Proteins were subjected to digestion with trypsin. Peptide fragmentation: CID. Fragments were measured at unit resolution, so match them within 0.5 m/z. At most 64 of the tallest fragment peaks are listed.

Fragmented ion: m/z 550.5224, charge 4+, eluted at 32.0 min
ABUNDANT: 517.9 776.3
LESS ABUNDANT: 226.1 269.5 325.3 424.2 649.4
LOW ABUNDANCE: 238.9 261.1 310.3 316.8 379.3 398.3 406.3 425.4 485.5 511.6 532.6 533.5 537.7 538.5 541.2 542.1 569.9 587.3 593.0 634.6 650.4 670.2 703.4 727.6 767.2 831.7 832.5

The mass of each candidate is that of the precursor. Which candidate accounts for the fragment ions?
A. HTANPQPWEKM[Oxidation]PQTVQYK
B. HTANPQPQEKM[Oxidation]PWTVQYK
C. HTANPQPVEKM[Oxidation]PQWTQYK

A, which is HTANPQPWEKM[Oxidation]PQTVQYK. Matched b and y ion counts: 16 for A, 14 for B and 11 for C.

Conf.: 99%
Peak labels:
* 269.5 = y4(2+)
* 634.6 = y10(2+)
* 727.6 = y11(2+)
* 776.3 = y12(2+)
* 517.9 = y12(3+)
* 593.0 = y14(3+)
* 424.2 = b4
* 649.4 = b6
* 325.3 = b6(2+)
* 425.4 = b4 isotope
* 650.4 = b6 isotope